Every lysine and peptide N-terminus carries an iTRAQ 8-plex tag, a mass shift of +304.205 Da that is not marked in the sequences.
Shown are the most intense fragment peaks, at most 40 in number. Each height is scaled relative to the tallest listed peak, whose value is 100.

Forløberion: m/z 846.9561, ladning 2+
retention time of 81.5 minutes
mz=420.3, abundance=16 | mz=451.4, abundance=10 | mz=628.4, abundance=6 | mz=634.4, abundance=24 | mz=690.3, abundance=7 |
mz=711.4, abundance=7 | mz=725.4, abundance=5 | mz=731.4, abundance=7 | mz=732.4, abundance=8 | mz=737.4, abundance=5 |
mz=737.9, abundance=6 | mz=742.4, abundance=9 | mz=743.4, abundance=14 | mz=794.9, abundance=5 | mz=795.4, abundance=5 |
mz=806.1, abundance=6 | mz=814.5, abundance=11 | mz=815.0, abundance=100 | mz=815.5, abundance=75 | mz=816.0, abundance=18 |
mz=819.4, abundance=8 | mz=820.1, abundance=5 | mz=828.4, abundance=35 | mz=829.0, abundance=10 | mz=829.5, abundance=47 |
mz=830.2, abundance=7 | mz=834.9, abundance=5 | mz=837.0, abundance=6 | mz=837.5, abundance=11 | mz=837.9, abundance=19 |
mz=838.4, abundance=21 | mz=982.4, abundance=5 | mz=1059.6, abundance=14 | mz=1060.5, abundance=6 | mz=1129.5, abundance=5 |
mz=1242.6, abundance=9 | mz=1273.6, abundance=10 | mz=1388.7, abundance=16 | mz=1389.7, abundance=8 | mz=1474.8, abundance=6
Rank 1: DVDNAYM[+15.9949]IK (prob. 0.99)
Mods: oxidation on M7; Elemental formula: C60[13C]14H121N17[15N]2O23S; Backbone bonds with an ion: 6 of 8; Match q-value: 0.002; From protein: Keratin, type II cytoskeletal 2 epidermal (KRT2, P35908); Position in protein: 288-296; Observed mass: 1691.898 Da; Residues the ladder does not order: V2-D3, N4-A5
Explained peaks:
mz=420.3, abundance=16, assignment=b1 | mz=451.4, abundance=10, assignment=y1 | mz=628.4, abundance=6, assignment=y8-H2O++ | mz=634.4, abundance=24, assignment=b3 | mz=690.3, abundance=7, assignment=? |
mz=711.4, abundance=7, assignment=y3 | mz=725.4, abundance=5, assignment=? | mz=731.4, abundance=7, assignment=b4-NH3 | mz=732.4, abundance=8, assignment=? | mz=737.4, abundance=5, assignment=? |
mz=737.9, abundance=6, assignment=? | mz=742.4, abundance=9, assignment=? | mz=743.4, abundance=14, assignment=? | mz=794.9, abundance=5, assignment=? | mz=795.4, abundance=5, assignment=? |
mz=806.1, abundance=6, assignment=? | mz=814.5, abundance=11, assignment=? | mz=815.0, abundance=100, assignment=? | mz=815.5, abundance=75, assignment=? | mz=816.0, abundance=18, assignment=? |
mz=819.4, abundance=8, assignment=b5 | mz=820.1, abundance=5, assignment=? | mz=828.4, abundance=35, assignment=? | mz=829.0, abundance=10, assignment=? | mz=829.5, abundance=47, assignment=? |
mz=830.2, abundance=7, assignment=? | mz=834.9, abundance=5, assignment=? | mz=837.0, abundance=6, assignment=? | mz=837.5, abundance=11, assignment=? | mz=837.9, abundance=19, assignment=prec-H2O++ |
mz=838.4, abundance=21, assignment=? | mz=982.4, abundance=5, assignment=b6 | mz=1059.6, abundance=14, assignment=y6 | mz=1060.5, abundance=6, assignment=y6 13C | mz=1129.5, abundance=5, assignment=b7 |
mz=1242.6, abundance=9, assignment=b8 | mz=1273.6, abundance=10, assignment=y8 | mz=1388.7, abundance=16, assignment=? | mz=1389.7, abundance=8, assignment=? | mz=1474.8, abundance=6, assignment=?

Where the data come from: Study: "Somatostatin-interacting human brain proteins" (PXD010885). Material from Homo sapiens was analysed. Proteolysis was carried out with trypsin. Spectra were acquired by CID fragmentation; the instrument was Orbitrap Fusion ETD. Fragments were measured at unit resolution, so match them within 0.5 m/z.